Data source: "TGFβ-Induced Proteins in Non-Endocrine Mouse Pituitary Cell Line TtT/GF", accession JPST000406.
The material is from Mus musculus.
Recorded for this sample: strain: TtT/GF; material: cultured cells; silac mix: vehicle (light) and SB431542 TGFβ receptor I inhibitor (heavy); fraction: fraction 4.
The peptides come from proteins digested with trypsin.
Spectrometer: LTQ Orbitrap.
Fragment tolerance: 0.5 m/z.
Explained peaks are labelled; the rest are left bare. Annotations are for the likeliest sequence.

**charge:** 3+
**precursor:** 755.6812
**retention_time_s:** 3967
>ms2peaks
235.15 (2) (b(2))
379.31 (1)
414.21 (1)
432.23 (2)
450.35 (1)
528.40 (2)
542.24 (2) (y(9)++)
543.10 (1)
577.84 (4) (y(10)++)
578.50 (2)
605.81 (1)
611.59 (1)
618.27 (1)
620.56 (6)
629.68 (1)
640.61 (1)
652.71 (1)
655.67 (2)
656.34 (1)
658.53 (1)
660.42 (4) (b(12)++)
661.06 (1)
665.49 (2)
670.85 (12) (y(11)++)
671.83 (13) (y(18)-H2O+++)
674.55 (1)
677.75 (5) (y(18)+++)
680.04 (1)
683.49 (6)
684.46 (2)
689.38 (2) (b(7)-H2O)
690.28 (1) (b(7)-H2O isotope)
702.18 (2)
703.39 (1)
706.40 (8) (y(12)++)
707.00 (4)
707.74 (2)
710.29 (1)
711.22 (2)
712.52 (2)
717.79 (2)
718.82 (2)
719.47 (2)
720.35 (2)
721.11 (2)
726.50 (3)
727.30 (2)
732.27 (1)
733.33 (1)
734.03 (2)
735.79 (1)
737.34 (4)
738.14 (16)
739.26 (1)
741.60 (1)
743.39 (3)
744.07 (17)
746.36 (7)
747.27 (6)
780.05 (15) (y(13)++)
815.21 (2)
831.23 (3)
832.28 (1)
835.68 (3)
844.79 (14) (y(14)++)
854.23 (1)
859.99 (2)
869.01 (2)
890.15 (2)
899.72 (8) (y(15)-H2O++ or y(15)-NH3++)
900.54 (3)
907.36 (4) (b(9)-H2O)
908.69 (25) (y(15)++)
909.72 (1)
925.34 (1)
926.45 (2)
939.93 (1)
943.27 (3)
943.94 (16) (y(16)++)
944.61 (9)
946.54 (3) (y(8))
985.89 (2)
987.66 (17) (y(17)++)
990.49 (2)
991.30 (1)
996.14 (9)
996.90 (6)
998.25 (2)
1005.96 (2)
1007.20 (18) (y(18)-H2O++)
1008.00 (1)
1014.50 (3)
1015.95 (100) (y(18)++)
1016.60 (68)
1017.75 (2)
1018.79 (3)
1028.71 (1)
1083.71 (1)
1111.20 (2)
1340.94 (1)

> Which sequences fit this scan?
  SFGSAQEFAWAHDSSEYAIR[Label:13C(6)] | confident, 99%

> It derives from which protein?
Coatomer subunit beta' (Copb2, O55029), residues 387 to 406.

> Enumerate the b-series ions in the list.
b2 and b12.

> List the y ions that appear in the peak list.
y8, y9, y10, y11, y12, y13, y14, y15, y16, y17 and y18.

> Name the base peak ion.
Ion y(18)++ is the peak at m/z 1015.95: the last 18 residues (GSAQEFAWAHDSSEYAIR), charge 2+.